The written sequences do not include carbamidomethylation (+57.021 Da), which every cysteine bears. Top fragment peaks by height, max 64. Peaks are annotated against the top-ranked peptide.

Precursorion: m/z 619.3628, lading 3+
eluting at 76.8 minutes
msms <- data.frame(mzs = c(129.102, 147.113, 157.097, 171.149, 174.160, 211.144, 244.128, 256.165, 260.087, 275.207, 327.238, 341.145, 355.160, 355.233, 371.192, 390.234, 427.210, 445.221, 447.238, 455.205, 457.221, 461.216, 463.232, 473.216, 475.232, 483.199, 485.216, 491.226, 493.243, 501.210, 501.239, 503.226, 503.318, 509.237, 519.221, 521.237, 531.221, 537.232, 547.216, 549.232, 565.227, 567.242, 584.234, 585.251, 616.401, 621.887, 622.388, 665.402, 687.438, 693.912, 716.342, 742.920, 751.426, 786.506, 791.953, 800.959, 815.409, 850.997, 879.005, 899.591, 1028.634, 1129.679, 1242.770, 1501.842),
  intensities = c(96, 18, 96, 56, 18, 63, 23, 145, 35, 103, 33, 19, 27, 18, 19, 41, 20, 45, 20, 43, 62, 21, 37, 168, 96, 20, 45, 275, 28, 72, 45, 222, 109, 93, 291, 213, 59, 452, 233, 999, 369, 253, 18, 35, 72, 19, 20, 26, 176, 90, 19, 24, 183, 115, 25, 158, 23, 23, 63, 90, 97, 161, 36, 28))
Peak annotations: [(751.426, "y14++"), (687.438, "y6+"), (1129.679, "y10+"), (800.959, "y15++"), (256.165, "b3+"), (786.506, "y7+"), (503.318, "y4+"), (275.207, "y2+"), (1028.634, "y9+"), (129.102, "a2+"), (157.097, "b2+"), (899.591, "y8+"), (693.912, "y13++"), (616.401, "y5+"), (879.005, "y17++"), (390.234, "y3+"), (1242.770, "y11+"), (260.087, "internal DGS"), (327.238, "a4+"), (1501.842, "y14+"), (665.402, "y12++"), (791.953, "y15-H2O++"), (622.388, "y11++ isotope"), (371.192, "internal GVVD"), (621.887, "y11++"), (355.233, "b4+"), (147.113, "y1+")]
Rank 1: VGVVDGSLTELVAILDKK
ID confidence: 99%
Calculated monoisotopic mass: 1855.0666 Da
Explained intensity: 31%
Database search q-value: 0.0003
From protein: Glyceraldehyde-3-phosphate dehydrogenase (gap, A0A241RMA5)
Order taken from the database: none

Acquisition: The proteins had been digested by trypsin. Instrument for these spectra: Q Exactive HF.